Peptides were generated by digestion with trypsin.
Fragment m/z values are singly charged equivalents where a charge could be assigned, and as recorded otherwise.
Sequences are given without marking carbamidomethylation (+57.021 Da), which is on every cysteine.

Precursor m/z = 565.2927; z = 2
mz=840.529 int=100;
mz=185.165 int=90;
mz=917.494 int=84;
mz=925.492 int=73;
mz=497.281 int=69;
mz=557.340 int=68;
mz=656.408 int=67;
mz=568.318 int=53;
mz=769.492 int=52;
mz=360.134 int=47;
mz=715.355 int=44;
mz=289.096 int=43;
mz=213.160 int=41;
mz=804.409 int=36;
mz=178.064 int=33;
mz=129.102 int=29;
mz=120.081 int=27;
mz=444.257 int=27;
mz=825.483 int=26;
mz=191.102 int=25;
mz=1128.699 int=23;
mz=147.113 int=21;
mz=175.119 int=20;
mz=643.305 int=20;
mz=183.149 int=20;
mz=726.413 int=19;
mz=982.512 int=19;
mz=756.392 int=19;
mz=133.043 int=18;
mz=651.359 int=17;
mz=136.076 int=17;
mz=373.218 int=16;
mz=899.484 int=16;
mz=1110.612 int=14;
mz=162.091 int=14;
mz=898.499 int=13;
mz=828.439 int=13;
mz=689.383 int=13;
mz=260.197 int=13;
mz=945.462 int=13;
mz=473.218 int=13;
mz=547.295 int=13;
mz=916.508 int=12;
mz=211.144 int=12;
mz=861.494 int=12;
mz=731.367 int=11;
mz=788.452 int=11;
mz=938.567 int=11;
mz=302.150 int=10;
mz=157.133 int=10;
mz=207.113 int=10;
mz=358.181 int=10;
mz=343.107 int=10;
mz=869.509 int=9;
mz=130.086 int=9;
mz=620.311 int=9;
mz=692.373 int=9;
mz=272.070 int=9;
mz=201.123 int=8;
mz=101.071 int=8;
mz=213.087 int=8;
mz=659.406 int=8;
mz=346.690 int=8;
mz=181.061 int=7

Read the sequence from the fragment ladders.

The precursor sits at m/z 565.2927 with charge 2+, so the neutral mass is 1128.571 Da.

From the C-terminus, the y series, with water plus one proton (19.018) as its origin:
y1 175.119: +156.101 = R
y? 497.281: +322.162 = a stretch of undetermined residues
y? 568.318: +71.037 = A
y? 715.355: +147.037 = M(+15.99)
y? 828.439: +113.084 = L/I
y? 925.492: +97.053 = P
y? 982.512: +57.020 = G
MH+ exceeds the last y ion by 147.07, corresponding to F

What the steps support is FGPLM[Oxidation]A[gap 322.162]R; they leave the rest open. Leu and Ile weigh the same, so both are written L.

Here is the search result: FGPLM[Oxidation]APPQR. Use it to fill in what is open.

- PPQ: calculated 322.164, observed 322.162
The whole peptide comes to 1128.575 Da, against 1128.571 measured.

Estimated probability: 99%
Fragment ions: 101.07 Imm-Q, 120.08 Imm-F, 175.12 y1, 302.15 b3, 358.18 y6++, 497.28 y4, 568.32 y5, 651.36 y6-CH4SO, 715.36 y6, 828.44 y7, 861.49 y8-CH4SO, 925.49 y8, 982.51 y9